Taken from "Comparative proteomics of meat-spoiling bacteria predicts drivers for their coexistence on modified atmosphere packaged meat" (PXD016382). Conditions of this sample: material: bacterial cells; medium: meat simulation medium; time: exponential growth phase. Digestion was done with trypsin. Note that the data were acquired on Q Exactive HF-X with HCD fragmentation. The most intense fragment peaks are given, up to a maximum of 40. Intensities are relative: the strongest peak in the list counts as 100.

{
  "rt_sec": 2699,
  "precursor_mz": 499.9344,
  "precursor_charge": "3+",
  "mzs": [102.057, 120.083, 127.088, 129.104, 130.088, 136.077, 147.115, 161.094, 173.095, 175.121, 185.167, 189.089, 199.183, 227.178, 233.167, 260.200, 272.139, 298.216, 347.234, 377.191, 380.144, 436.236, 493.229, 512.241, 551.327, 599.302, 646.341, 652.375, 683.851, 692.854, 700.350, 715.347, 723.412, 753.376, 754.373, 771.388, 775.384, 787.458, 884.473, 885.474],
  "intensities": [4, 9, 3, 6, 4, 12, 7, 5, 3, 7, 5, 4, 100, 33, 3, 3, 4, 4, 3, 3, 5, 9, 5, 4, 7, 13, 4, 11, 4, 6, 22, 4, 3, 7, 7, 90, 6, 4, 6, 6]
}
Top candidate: IDRFNEATGFSLK (very likely, 90%)
PTMs: none | Formula: C67H104N18O21 | Calculated mass: 1496.7623 Da | Mass error: +12.7 ppm | Intensity explained: 17% | From protein: Helix-turn-helix domain-containing protein (RAK27_12105, A0AAW9K7L0) | Order taken from the database: D2-N5, G9-F10
Ion assignments: 652.375 y6, 120.083 F immonium, 147.115 y1, 551.327 y5, 129.104 y1-H2O, 775.384 b6, 692.854 y12 2+, 102.057 E immonium, 646.341 b5, 683.851 y12-H2O 2+, 130.088 y1-NH3, 347.234 y3, 260.200 y2, 723.412 y7
Probable second peptide in the scan: LIATYFNR/2 at m/z 499.28, with 175.121 y1, 227.178 b2, 298.216 b3, 436.236 y3, 599.302 y4, 700.350 y5, 771.388 y6, 884.473 y7